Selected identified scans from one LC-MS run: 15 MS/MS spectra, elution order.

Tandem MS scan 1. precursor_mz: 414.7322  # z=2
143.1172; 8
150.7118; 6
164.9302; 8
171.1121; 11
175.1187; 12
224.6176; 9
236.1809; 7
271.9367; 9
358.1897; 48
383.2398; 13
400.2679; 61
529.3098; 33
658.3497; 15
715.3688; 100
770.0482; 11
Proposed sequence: LGEEPKR
Match probability: 0.99
Calculated monoisotopic mass: 827.4501 Da; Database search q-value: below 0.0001; From protein: Biosynthetic arginine decarboxylase (speA, A0A1Z3NCA5); Measured neutral mass: 827.450 Da
Explained peaks: 143.1172 (a2); 171.1121 (b2); 175.1187 (y1); 358.1897 (y6^2); 383.2398 (y3-NH3); 400.2679 (y3); 529.3098 (y4); 658.3497 (y5); 715.3688 (y6)

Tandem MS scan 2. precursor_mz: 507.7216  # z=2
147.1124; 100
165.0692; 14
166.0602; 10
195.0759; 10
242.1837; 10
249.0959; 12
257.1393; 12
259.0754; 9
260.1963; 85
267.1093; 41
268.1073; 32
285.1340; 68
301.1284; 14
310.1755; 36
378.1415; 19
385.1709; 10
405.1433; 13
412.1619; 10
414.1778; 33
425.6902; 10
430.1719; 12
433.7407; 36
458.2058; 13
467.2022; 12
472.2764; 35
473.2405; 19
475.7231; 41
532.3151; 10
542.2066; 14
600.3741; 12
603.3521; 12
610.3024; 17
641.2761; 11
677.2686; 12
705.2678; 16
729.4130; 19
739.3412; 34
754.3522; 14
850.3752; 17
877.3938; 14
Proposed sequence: M(+15.99)QEHYYK
Match probability: 0.99
Calculated monoisotopic mass: 1013.4277 Da; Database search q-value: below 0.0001; From protein: DNA-directed RNA polymerase subunit alpha (rpoA, Q6MJ36); Measured neutral mass: 1013.429 Da
Explained peaks: 147.1124 (y1); 259.0754 (b2-NH3); 310.1755 (y2); 405.1433 (b3); 412.1619 (int EHY-H2O); 425.6902 (y6-NH3^2); 430.1719 (int EHY); 473.2405 (y3); 475.7231 (parent-CH4SO^2); 542.2066 (b4); 610.3024 (y4); 677.2686 (a5); 705.2678 (b5); 739.3412 (y5); 850.3752 (y6-NH3)
Probable second peptide in the scan: FHEKPDLK, charge 2, m/z 507.27; its peaks: 260.1963 (y2); 285.1340 (b2); 414.1778 (b3); 472.2764 (y4); 600.3741 (y5); 729.4130 (y6); 754.3522 (b6)

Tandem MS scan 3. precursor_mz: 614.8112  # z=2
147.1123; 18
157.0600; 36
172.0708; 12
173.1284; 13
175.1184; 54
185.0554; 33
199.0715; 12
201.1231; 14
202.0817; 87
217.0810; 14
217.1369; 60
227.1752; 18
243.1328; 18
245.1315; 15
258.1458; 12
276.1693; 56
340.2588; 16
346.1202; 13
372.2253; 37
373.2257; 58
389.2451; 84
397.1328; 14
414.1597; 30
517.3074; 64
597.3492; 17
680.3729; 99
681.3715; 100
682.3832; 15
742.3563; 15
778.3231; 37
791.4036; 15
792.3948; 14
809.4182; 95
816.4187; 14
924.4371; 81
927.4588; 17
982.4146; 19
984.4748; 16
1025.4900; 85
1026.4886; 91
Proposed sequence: MLEISHSFHK
Match probability: 0.90
Calculated monoisotopic mass: 1227.6070 Da; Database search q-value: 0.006; From protein: Glucose-6-phosphate isomerase (B9G79_14760, A0A1Z3NBC0); Measured neutral mass: 1227.608 Da
Explained peaks: 147.1123 (y1); 217.1369 (a2); 245.1315 (b2); 742.3563 (y6); 984.4748 (y8)

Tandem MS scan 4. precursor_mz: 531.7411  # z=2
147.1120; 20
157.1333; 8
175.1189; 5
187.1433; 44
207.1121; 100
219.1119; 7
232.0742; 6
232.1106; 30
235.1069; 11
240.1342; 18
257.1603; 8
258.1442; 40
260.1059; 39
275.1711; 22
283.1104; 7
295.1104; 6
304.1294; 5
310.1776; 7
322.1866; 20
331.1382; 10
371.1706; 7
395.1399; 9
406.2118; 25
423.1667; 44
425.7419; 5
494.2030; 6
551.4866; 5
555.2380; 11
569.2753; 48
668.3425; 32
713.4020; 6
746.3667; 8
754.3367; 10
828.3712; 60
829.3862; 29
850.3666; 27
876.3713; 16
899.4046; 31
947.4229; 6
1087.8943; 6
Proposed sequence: YAC(+57.02)VYMQK
Match probability: 0.99
Calculated monoisotopic mass: 1061.4674 Da; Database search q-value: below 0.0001; From protein: 5'-nucleotidase (B9G79_01750, A0A1Z3N4G9); Measured neutral mass: 1061.468 Da
Explained peaks: 147.1120 (y1); 207.1121 (a2); 232.0742 (int AC(+57.02)); 232.1106 (int C(+57.02)V-CO); 235.1069 (b2); 257.1603 (y2-H2O); 258.1442 (y2-NH3); 260.1059 (int C(+57.02)V); 275.1711 (y2); 295.1104 (int YM); 395.1399 (b3); 406.2118 (y3); 423.1667 (int C(+57.02)VY); 494.2030 (b4); 569.2753 (y4); 668.3425 (y5); 828.3712 (y6); 899.4046 (y7)

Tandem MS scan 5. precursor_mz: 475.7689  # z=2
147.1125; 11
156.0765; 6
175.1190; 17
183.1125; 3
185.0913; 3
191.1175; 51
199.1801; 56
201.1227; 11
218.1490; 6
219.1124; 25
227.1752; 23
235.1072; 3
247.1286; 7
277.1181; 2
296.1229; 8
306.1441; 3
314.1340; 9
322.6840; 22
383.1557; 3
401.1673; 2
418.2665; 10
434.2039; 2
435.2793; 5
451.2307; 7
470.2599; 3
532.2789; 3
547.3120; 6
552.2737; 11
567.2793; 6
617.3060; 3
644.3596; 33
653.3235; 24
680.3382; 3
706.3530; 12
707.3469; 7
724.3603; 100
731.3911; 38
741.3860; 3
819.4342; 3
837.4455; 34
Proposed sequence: ILATTFER
Match probability: 0.99
Calculated monoisotopic mass: 949.5233 Da; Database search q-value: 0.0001; Measured neutral mass: 949.523 Da
Explained peaks: 175.1190 (y1); 199.1801 (a2); 227.1752 (b2); 277.1181 (int FE); 434.2039 (y3-NH3); 451.2307 (y3); 552.2737 (y4); 653.3235 (y5); 706.3530 (y6-H2O); 724.3603 (y6); 819.4342 (y7-H2O); 837.4455 (y7)

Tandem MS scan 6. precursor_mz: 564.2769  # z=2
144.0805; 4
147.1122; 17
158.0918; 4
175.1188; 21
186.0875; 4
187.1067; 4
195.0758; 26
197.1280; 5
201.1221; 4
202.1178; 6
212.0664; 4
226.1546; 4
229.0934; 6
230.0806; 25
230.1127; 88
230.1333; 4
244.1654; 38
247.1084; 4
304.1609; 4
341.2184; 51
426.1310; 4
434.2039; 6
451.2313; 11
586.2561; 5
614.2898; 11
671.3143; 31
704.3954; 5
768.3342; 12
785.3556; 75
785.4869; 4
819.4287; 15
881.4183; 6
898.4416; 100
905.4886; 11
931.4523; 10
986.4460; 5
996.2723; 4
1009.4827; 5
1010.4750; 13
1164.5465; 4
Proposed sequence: TQINGYFER
Match probability: 0.99
Calculated monoisotopic mass: 1126.5407 Da; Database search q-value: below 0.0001; From protein: Transcriptional regulator, MarR family (Bd0646, Q6MQ39); Measured neutral mass: 1126.539 Da
Explained peaks: 158.0918 (y1-NH3); 175.1188 (y1); 202.1178 (a2); 230.1127 (b2); 304.1609 (y2); 434.2039 (y3-NH3); 451.2313 (y3); 614.2898 (y4); 671.3143 (y5); 768.3342 (y6-NH3); 785.3556 (y6); 881.4183 (y7-NH3); 898.4416 (y7)
Probable second peptide in the scan: YM(+15.99)DYSLPPK, charge 2, m/z 565.27; its peaks: 147.1122 (y1); 244.1654 (y2); 341.2184 (y3); 426.1310 (b3); 704.3954 (y6); 819.4287 (y7)

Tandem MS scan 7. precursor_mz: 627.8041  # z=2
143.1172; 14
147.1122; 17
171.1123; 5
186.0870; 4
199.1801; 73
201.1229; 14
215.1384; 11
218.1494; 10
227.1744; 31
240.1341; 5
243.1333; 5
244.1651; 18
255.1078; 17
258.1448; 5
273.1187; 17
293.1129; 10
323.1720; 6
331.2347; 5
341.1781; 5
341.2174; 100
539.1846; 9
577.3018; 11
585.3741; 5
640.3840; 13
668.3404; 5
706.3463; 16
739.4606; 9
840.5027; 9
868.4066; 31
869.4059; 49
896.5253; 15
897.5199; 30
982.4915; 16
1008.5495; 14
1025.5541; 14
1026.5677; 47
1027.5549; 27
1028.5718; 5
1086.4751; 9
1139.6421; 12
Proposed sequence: GSQIYEMDLAK
Match probability: 0.99
Calculated monoisotopic mass: 1253.5962 Da; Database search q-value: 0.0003; From protein: Uncharacterized protein (B9G79_02280, A0A1Z3N4R4); Measured neutral mass: 1253.594 Da
Explained peaks: 147.1122 (y1); 201.1229 (y2-NH3); 218.1494 (y2); 255.1078 (b3-H2O); 273.1187 (b3); 331.2347 (y3); 577.3018 (y5); 706.3463 (y6); 869.4059 (y7); 982.4915 (y8)

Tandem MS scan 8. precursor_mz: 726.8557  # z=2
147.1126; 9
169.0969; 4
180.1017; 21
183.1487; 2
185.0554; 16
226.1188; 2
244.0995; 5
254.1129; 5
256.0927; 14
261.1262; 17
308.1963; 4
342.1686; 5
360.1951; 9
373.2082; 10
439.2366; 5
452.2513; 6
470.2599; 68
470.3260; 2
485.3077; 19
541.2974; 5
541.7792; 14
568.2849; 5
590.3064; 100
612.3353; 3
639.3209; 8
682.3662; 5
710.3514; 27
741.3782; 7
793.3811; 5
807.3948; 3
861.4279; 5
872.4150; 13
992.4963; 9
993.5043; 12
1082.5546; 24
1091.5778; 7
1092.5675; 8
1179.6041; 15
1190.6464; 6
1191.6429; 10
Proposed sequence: DSAPPLMEAAPPEK
Match probability: 0.99
Calculated monoisotopic mass: 1451.6966 Da; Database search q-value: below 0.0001; From protein: J domain-containing protein (B9G79_13005, A0A1Z3NAC0); Measured neutral mass: 1451.697 Da
Explained peaks: 147.1126 (y1); 169.0969 (int AP); 185.0554 (b2-H2O); 256.0927 (b3-H2O); 308.1963 (int PPL); 373.2082 (y3); 439.2366 (int PPLM); 452.2513 (y4-H2O); 470.2599 (y4); 541.2974 (y5); 541.7792 (y10^2); 590.3064 (y11^2); 612.3353 (y6); 741.3782 (y7); 872.4150 (y8); 1082.5546 (y10); 1179.6041 (y11)
Probable second peptide in the scan: LM(+15.99)VVSEQYPQLK, charge 2, m/z 725.89; its peaks: 261.1262 (b2); 360.1951 (b3); 485.3077 (y4); 992.4963 (y8); 1091.5778 (y9); 1190.6464 (y10)

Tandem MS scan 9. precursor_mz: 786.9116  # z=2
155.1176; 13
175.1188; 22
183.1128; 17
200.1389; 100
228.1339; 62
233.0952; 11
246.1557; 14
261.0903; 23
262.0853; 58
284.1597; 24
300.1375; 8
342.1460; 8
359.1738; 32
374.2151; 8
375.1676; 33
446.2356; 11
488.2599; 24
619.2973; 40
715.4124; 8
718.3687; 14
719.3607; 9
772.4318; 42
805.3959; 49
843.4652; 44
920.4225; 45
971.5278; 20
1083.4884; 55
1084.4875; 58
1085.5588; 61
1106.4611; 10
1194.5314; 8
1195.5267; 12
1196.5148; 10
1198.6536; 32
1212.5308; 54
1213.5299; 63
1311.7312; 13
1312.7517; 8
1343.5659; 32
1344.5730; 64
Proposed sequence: TC(+57.02)IINQAGGLVAEAR
Match probability: 0.99
Calculated monoisotopic mass: 1571.8090 Da; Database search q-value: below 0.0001; From protein: Glycerol kinase (glpK, Q6MJQ2); Measured neutral mass: 1571.809 Da
Explained peaks: 175.1188 (y1); 246.1557 (y2); 262.0853 (b2); 375.1676 (b3); 446.2356 (y4); 715.4124 (y7); 772.4318 (y8); 843.4652 (y9); 971.5278 (y10); 1085.5588 (y11); 1198.6536 (y12); 1311.7312 (y13)
Probable second peptide in the scan: NLMEYDSVMNAQR, charge 2, m/z 785.85; its peaks: 228.1339 (b2); 359.1738 (b3); 374.2151 (y3); 488.2599 (y4); 619.2973 (y5); 718.3687 (y6); 805.3959 (y7); 920.4225 (y8); 1083.4884 (y9); 1212.5308 (y10); 1343.5659 (y11)

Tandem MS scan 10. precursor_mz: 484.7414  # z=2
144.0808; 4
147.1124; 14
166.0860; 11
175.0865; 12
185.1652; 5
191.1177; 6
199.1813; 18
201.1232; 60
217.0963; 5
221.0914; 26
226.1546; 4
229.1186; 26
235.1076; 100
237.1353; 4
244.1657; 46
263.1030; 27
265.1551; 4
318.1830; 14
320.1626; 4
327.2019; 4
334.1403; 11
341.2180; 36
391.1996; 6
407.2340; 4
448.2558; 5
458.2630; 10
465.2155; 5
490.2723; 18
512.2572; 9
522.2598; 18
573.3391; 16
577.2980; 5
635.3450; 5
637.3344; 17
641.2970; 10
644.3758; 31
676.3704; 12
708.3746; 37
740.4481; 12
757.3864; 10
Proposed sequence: EGFLDLM(+15.99)K
Match probability: 0.90
Calculated monoisotopic mass: 967.4685 Da; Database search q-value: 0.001; From protein: Ubiquinone/menaquinone biosynthesis C-methyltransferase UbiE (ubiE, Q6MHQ3); Measured neutral mass: 967.468 Da
Explained peaks: 147.1124 (y1); 334.1403 (b3); 407.2340 (y3); 458.2630 (y4-CH4SO); 522.2598 (y4); 635.3450 (y5)

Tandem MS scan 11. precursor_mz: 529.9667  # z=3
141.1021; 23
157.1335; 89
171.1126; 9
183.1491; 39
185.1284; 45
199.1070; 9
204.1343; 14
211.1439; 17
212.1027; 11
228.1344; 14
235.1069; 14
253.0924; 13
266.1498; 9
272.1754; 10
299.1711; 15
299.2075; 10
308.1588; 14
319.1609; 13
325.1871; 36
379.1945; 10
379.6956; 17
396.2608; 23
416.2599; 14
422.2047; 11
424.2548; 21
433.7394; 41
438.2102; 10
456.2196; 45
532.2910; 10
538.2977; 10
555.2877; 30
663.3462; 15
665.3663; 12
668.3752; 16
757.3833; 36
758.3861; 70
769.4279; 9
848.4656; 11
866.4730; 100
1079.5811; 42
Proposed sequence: AINPLGGVPTLVHDGK
Match probability: 0.99
Calculated monoisotopic mass: 1586.8780 Da; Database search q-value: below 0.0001; From protein: Maleylacetoacetate isomerase / glutathione S-transferase (maiA, Q6MR10); Measured neutral mass: 1586.878 Da
Explained peaks: 157.1335 (a2); 171.1126 (int LG); 183.1491 (int PL-CO); 185.1284 (b2); 199.1070 (int PT); 204.1343 (y2); 211.1439 (int PL); 212.1027 (int NP); 228.1344 (int IN); 253.0924 (int HD); 299.1711 (b3); 319.1609 (y3); 325.1871 (int INP); 379.1945 (b4-NH3); 424.2548 (int PLGGV); 433.7394 (y8^2); 438.2102 (y4-H2O); 456.2196 (y4); 555.2877 (y5); 663.3462 (int PTLVHD); 668.3752 (y6); 848.4656 (y8-H2O); 866.4730 (y8); 1079.5811 (y11)

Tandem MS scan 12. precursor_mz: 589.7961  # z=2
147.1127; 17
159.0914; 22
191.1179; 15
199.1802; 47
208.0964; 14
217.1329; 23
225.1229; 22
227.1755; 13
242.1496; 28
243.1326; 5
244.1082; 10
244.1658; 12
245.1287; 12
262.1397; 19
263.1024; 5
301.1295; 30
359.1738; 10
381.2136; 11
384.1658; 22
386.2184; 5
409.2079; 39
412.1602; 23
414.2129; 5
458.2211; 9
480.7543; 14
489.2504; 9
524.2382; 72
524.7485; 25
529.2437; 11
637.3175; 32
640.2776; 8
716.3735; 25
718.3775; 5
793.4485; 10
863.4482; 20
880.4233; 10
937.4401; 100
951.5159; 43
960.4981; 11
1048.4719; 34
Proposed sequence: IQGGWLDFDK
Match probability: 0.99
Calculated monoisotopic mass: 1177.5768 Da; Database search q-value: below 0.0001; From protein: Large ribosomal subunit protein uL1 (rplA, Q6MJ04); Measured neutral mass: 1177.578 Da
Explained peaks: 147.1127 (y1); 159.0914 (immonium W); 225.1229 (b2-NH3); 242.1496 (b2); 244.1082 (int GW); 262.1397 (y2); 263.1024 (int DF); 301.1295 (int GGW); 409.2079 (y3); 414.2129 (int GGWL); 524.2382 (y4); 637.3175 (y5); 880.4233 (y7); 937.4401 (y8); 1048.4719 (y9-NH3)

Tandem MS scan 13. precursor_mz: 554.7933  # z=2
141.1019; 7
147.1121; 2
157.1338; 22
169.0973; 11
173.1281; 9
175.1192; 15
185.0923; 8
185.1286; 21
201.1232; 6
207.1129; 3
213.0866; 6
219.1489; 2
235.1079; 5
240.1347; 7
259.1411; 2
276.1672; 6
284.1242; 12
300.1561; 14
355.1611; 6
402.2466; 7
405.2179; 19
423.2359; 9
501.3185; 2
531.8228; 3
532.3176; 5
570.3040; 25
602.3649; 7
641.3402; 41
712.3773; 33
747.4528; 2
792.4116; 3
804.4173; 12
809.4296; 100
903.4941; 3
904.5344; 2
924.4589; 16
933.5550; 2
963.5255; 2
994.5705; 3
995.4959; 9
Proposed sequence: LADPAAFFTR
Match probability: 0.99
Calculated monoisotopic mass: 1107.5713 Da; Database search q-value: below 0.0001; From protein: tRNA modification GTPase MnmE (mnmE, Q6MGL5); Measured neutral mass: 1107.572 Da
Explained peaks: 141.1019 (int PA-CO); 157.1338 (a2); 169.0973 (int PA); 175.1192 (y1); 185.0923 (int DP-CO); 185.1286 (b2); 213.0866 (int DP); 240.1347 (int PAA); 259.1411 (y2-NH3); 276.1672 (y2); 284.1242 (int ADP); 300.1561 (b3); 355.1611 (int ADPA); 405.2179 (y7^2); 423.2359 (y3); 570.3040 (y4); 641.3402 (y5); 712.3773 (y6); 792.4116 (y7-NH3); 809.4296 (y7); 924.4589 (y8); 995.4959 (y9)

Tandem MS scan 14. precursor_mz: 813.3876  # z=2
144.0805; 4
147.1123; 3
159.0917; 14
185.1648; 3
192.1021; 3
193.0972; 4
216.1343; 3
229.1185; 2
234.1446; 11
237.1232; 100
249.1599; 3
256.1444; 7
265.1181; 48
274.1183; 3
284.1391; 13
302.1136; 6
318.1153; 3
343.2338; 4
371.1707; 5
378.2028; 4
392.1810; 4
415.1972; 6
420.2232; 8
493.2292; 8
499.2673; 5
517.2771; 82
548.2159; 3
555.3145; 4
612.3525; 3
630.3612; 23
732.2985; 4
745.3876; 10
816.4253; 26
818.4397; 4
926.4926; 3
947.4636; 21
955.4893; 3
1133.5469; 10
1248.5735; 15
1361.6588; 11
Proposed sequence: TYLDWMADLPWSK
Match probability: 0.99
Calculated monoisotopic mass: 1624.7596 Da; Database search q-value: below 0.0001; From protein: Lon protease 2 (lon2, Q6MGP8); Measured neutral mass: 1624.761 Da
Explained peaks: 147.1123 (y1); 159.0917 (immonium W); 216.1343 (y2-H2O); 229.1185 (int LD); 234.1446 (y2); 237.1232 (a2); 256.1444 (int PW-CO); 265.1181 (b2); 274.1183 (int WS); 284.1391 (int PW); 302.1136 (int DW); 371.1707 (int PWS); 378.2028 (b3); 392.1810 (int YLD); 415.1972 (int LDW); 420.2232 (y3); 493.2292 (b4); 499.2673 (y4-H2O); 517.2771 (y4); 612.3525 (y5-H2O); 630.3612 (y5); 745.3876 (y6); 816.4253 (y7); 947.4636 (y8); 1133.5469 (y9); 1248.5735 (y10); 1361.6588 (y11)

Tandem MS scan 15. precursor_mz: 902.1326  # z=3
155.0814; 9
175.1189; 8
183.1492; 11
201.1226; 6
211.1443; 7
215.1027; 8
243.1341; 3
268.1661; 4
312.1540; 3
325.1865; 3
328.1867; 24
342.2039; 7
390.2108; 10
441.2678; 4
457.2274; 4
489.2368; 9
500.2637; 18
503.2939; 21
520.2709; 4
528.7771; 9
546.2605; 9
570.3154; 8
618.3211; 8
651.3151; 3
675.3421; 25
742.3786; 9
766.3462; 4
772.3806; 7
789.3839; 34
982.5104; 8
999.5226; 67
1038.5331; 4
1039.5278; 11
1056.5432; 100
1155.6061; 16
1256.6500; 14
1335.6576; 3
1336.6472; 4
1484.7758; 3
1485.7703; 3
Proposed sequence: VDLLEGYGPLYDLTVGPLNGDITNR
Match probability: 0.99
Calculated monoisotopic mass: 2703.3756 Da; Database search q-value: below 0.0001; From protein: PhoD-like phosphatase metallophosphatase domain-containing protein (Bd2384, Q6MKK4); Measured neutral mass: 2703.376 Da
Explained peaks: 155.0814 (int GP); 175.1189 (y1); 183.1492 (int PL-CO); 201.1226 (int TV); 211.1443 (int PL); 215.1027 (b2); 243.1341 (int LE); 268.1661 (int GPL); 325.1865 (int PLN); 328.1867 (b3); 342.2039 (int DLL); 390.2108 (y3); 441.2678 (b4); 489.2368 (int PLYD); 500.2637 (y9^2); 503.2939 (y4); 528.7771 (y10^2); 570.3154 (b5); 618.3211 (y5); 675.3421 (y6); 772.3806 (b7-H2O); 789.3839 (y7); 999.5226 (y9); 1038.5331 (y10-H2O); 1039.5278 (y19^2); 1056.5432 (y10); 1155.6061 (y11); 1256.6500 (y12); 1335.6576 (b12); 1484.7758 (y14); 1485.7703 (y14 13C)

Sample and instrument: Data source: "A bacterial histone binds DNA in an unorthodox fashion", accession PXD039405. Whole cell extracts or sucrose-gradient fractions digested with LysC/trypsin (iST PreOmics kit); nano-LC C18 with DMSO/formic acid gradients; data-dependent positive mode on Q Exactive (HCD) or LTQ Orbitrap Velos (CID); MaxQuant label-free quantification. The sample: organism: Bdellovibrio bacteriovorus; material: cells; extract: whole cell extract; method: Q Exactive, HCD, 120 min gradient. Proteins were subjected to digestion with trypsin. The data were collected using HCD fragmentation.